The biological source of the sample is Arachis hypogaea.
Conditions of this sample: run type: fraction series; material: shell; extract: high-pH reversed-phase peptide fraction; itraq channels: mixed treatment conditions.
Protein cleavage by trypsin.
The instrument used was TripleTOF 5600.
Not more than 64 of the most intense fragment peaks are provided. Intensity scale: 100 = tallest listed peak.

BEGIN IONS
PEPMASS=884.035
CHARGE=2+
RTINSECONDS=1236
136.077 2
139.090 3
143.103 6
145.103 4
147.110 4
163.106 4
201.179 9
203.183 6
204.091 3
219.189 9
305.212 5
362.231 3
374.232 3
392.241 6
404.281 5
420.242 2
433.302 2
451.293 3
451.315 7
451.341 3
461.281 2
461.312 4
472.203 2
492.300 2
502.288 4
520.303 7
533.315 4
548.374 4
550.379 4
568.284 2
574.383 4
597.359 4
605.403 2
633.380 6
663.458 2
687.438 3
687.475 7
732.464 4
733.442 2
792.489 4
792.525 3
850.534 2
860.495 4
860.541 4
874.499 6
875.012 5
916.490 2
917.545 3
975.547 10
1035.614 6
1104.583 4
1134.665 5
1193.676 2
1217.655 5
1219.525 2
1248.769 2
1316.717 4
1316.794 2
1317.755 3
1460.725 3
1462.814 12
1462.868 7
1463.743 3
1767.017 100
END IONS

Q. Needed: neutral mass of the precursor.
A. With 1.00728 as the proton mass, (m/z − 1.00728) × 2 = 1766.055 Da.

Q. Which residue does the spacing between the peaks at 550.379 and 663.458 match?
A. A residue mass of 113.084, that of leucine or isoleucine (L/I), matches the observed gap of 113.079.

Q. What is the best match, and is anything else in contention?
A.
- [iTRAQ8plex]-SQIVQDELVK[iTRAQ8plex] (secure, 99%)

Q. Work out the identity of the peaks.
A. {"b6": 975.55, "y1": 451.32, "b2": 520.30, "b1": 392.24, "b3": 633.38, "y6": 1035.61, "b8": 1217.66, "prec-H2O++": 875.01, "y7": 1134.67, "tag ion": 305.21, "b9": 1316.72, "y2": 550.38, "b7": 1104.58, "b4": 732.46, "b2-H2O": 502.29, "y4": 792.53, "internal VQDE": 472.20, "y3": 663.46, "a3": 605.40, "y1-H2O": 433.30, "a2": 492.30}

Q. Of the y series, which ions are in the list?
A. y1, y2, y3, y4, y6 and y7.